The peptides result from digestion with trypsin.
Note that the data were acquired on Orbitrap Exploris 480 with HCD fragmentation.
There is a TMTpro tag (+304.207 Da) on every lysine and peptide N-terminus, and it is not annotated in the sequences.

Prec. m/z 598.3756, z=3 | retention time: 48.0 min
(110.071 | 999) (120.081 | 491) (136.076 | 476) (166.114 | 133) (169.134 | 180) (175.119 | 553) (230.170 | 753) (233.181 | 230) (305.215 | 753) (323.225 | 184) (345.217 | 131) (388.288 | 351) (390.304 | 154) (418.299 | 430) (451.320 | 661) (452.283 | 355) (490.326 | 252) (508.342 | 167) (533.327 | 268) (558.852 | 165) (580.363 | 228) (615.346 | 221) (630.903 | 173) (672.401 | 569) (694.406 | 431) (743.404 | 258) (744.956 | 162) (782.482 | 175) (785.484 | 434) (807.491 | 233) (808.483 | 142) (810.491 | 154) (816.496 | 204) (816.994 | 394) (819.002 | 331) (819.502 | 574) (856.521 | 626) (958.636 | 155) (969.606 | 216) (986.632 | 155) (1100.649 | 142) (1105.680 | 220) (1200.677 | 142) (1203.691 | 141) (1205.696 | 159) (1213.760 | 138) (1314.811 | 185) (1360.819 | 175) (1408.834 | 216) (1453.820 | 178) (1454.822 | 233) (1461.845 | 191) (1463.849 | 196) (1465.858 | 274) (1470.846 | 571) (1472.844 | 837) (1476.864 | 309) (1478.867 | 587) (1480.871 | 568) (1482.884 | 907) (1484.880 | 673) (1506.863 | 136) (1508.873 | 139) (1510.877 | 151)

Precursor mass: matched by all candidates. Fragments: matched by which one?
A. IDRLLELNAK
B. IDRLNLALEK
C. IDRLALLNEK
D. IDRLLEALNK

The peptide is IDRLALLNEK (C). Looking at matched b and y ions, we get 5 for A, 7 for B, 10 for C and 5 for D.

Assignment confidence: almost certain, 99%
Interpreted peaks: 451.320 is y1, 580.363 is y2, 694.406 is y3, 807.491 is y4, 630.903 is y8²⁺, 418.299 is b1, 533.327 is b2, 345.217 is b3²⁺, 986.632 is b6, 1213.760 is b8, 672.401 is b3-NH3, 785.484 is b4-NH3, 856.521 is b5-NH3, 969.606 is b6-NH3, 390.304 is a1, 958.636 is a6, 305.215 is intact tag